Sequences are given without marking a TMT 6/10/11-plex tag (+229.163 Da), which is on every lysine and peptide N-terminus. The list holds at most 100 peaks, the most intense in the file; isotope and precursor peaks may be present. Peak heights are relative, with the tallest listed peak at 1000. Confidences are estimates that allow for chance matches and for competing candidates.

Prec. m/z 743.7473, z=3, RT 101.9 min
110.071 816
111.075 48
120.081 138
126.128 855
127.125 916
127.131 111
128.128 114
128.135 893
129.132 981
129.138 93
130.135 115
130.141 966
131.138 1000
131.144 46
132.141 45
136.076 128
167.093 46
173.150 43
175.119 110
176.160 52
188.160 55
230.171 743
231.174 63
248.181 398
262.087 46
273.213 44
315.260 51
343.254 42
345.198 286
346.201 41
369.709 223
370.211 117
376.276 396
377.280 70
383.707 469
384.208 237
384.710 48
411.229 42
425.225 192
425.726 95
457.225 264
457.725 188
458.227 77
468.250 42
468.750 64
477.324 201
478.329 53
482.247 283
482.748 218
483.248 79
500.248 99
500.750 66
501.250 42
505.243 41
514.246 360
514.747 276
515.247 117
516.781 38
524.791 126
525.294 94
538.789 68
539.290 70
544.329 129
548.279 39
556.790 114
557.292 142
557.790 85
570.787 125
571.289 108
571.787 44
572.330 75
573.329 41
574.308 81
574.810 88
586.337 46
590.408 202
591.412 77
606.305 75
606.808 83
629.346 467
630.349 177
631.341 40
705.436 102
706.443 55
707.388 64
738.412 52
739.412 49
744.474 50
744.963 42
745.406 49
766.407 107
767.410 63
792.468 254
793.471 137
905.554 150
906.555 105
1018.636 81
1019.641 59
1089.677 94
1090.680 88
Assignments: y1 +K = 376.28; y2 +T = 477.32; y3 +L = 590.41; y4 +D = 705.44; y5 +S = 792.47; y6 +L = 905.55; y7 +L = 1018.64; y8 +A = 1089.68; b1 +N[+0.9840] = 345.20; b4 +GGL = 572.33; b5 +G = 629.35; b6 +H = 766.41; b6 2+ = 383.71; b7 2+ +M[+15.9949] = 457.23; b8 2+ +N = 514.25; b9 2+ +I = 570.79; b10 2+ +A = 606.31; b8-H2O 2+ = 505.24; a4 = 544.33; a6 = 738.41; int M[+15.9949]N = 262.09; immonium H = 110.07; tag ion = 230.17; reporter = 126.13; reporter = 127.13; reporter = 127.13; reporter = 128.13; reporter = 128.14; reporter = 129.13; reporter = 129.14; reporter = 130.14; reporter = 130.14; reporter = 131.14; reporter = 131.14; immonium H isotope = 111.08; reporter isotope = 132.14; tag ion isotope = 231.17; b1 isotope = 346.20; y1 isotope = 377.28; b6 2+ isotope = 384.21; b6 2+ 2nd isotope = 384.71; b7 2+ isotope = 457.73; b7 2+ 2nd isotope = 458.23; y2 isotope = 478.33; b8 2+ isotope = 514.75; b8 2+ 2nd isotope = 515.25; b9 2+ isotope = 571.29; b9 2+ 2nd isotope = 571.79; b4 isotope = 573.33; y3 isotope = 591.41; b10 2+ isotope = 606.81; b5 isotope = 630.35; y4 isotope = 706.44; a6 isotope = 739.41; b6 isotope = 767.41; y5 isotope = 793.47; y6 isotope = 906.56; y7 isotope = 1019.64; y8 isotope = 1090.68
First choice: N[+0.9840]GGLGHM[+15.9949]NIALLSDLTK, probability 0.99
Mods: deamidation on N1 and oxidation on M7
Molecular formula: C91[13C]8H167N23[15N]2O30S
Calculated mass: 2228.2240 Da
Precursor mass error: -1.8 ppm
Intensity explained: 78%
Cleavages seen: 14 of 16
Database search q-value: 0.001
Measured neutral mass: 2228.220 Da
Order not shown by the fragments: G2-L4

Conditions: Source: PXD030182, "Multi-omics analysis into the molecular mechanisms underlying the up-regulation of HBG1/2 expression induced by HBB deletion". This one is from Homo sapiens. Proteins were digested with trypsin. Spectra were acquired by HCD fragmentation; the instrument was LTQ Orbitrap.